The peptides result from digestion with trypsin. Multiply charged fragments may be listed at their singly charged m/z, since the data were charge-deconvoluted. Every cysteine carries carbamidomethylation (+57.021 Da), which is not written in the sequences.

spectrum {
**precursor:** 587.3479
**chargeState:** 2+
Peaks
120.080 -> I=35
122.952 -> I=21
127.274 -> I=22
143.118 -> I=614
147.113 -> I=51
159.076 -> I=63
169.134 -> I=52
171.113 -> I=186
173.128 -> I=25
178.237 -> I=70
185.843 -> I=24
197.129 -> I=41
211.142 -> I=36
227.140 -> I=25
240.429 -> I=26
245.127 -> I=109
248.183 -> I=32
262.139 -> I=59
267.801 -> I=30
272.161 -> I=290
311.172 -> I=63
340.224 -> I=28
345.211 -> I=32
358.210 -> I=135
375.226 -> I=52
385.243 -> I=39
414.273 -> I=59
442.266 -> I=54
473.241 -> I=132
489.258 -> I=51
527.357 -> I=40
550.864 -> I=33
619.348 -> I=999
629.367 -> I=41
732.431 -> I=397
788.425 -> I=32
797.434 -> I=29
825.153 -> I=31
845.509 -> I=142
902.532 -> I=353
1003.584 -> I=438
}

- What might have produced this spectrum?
  GITGLLPFIDK
P(correct): 99%

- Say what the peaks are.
  y(5) (619.35), a(2) (143.12), y(9) (1003.58), y(6) (732.43), y(8) (902.53), b(3) (272.16), b(2) (171.11), y(7) (845.51), y(6)-NH3++ (358.21), PFID internal (473.24), PF internal (245.13), b(4)-H2O (311.17), TG internal (159.08), a(5) (414.27), y(2) (262.14), b(5) (442.27), y(3) (375.23), y(1) (147.11), ITGL internal (385.24), F immonium (120.08)

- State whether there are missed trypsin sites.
  Missed sites: 0.

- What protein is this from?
  Exonuclease 1 (LOC113497481, A0A7E5VWY7, Trichoplusia ni), residues 2 to 12.

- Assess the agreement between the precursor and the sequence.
  Theoretical m/z 587.3475; mass error +0.6 ppm.